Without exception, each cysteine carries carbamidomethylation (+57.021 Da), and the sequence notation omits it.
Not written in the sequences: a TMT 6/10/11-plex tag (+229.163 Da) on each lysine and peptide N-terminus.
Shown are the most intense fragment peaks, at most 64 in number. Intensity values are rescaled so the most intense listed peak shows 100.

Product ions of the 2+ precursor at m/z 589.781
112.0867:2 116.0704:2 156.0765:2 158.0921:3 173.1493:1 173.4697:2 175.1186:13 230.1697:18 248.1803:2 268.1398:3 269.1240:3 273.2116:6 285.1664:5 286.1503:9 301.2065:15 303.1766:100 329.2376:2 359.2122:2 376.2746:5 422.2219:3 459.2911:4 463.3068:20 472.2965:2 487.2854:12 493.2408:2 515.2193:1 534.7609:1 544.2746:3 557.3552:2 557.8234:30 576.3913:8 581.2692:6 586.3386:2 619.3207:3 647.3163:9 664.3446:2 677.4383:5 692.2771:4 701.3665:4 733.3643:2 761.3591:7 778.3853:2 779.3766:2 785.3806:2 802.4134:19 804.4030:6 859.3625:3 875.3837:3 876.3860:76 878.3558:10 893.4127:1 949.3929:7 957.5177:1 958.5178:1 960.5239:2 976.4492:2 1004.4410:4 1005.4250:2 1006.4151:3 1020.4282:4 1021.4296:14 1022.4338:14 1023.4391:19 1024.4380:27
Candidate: AWCNDQR
Match probability: 99%
Modified residues: only the fixed ones; Formula: C46[13C]4H76N15[15N]O15S; Share of listed intensity explained: 57%; Bonds covered: 6 of 6; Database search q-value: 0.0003; From protein: DUF7707 domain-containing protein (CTHT_0056530, G0SCA5); Measured neutral mass: 1177.547 Da; Order not fixed by the main ion series: none
Annotation:
- 112.09: imm(R-NH3)
- 158.09: y1-NH3
- 175.12: y1
- 230.17: cleaved tag
- 273.21: a1
- 285.17: y2-H2O
- 286.15: y2-NH3
- 301.21: b1
- 303.18: y2
- 459.29: a2
- 487.29: b2
- 515.22: y4-NH3
- 581.27: precursor-NH3^2+
- 619.32: a3
- 647.32: b3
- 692.28: y5
- 733.36: a4
- 761.36: b4
- 859.36: b5-NH3
- 876.39: b5
- 878.36: y6
- 976.45: a6
- 1004.44: b6

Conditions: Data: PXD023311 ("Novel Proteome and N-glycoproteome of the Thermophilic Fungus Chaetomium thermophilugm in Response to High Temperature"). The material is from Thermochaetoides thermophila. Conditions of this sample: strain: CGMCC 3.17990; material: mycelium; medium: CCM medium; time: 3 days growth; temperature: 30, 50 and 55 °C mixed in one TMT set; fraction: 18. The digestion used trypsin. Recorded with HCD fragmentation (instrument: Q Exactive Plus).